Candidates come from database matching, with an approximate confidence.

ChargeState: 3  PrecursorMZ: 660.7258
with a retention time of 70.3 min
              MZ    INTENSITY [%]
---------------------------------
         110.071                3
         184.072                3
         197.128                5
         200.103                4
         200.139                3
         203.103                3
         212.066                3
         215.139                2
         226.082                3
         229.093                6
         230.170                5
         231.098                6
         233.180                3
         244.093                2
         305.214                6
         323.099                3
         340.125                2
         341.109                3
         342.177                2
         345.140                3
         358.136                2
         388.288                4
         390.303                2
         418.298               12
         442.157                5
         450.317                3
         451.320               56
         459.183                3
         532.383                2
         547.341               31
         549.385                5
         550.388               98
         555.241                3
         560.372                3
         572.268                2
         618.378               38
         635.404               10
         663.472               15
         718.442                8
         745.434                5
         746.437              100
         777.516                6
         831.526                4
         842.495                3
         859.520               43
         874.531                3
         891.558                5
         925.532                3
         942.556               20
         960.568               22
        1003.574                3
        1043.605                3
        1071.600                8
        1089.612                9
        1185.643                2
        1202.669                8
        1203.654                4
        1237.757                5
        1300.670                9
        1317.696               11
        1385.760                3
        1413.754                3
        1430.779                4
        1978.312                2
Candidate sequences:
1) [TMTpro]-LEAQLTENNIVK[TMTpro] | confident
Modifications: a TMTpro tag on the N-terminus and a TMTpro tag on K12
Formula: C75[13C]14H152N18[15N]4O27
Intensity explained: 86%
Bonds covered: 11 of 11
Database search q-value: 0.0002
Residues the ladder does not order: none
Labelled peaks: [(197.128, "LT-H2O internal"), (200.103, "AQ internal"), (203.103, "TE-CO internal"), (215.139, "LT internal"), (226.082, "EN-H2O internal"), (229.093, "NN internal"), (231.098, "TE internal"), (244.093, "EN internal"), (305.214, "tag ion"), (340.125, "ENN-H2O internal"), (342.177, "NNI internal"), (345.140, "TEN internal"), (358.136, "ENN internal"), (390.303, "a1"), (418.298, "b1"), (451.320, "y1"), (459.183, "TENN internal"), (547.341, "b2"), (550.388, "y2"), (618.378, "b3"), (663.472, "y3"), (718.442, "a4"), (746.437, "b4"), (777.516, "y4"), (831.526, "a5"), (842.495, "b5-NH3"), (859.520, "b5"), (874.531, "y5-NH3"), (891.558, "y5"), (942.556, "b6-H2O"), (960.568, "b6"), (1003.574, "y6-NH3"), (1071.600, "b7-H2O"), (1089.612, "b7"), (1185.643, "b8-H2O"), (1203.654, "b8"), (1300.670, "b9-NH3"), (1317.696, "b9"), (1413.754, "b10-NH3"), (1430.779, "b10")]

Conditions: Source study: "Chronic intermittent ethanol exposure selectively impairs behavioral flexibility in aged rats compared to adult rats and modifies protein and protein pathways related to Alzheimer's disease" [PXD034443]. The sample was taken from Rattus norvegicus. The sample: material: hippocampus; time: aged (70 weeks old at start); tmt mix: ethanol gavage and water gavage rats; fraction: 1. Enzymatic digestion was performed using trypsin. The measurements were made on Q Exactive HF.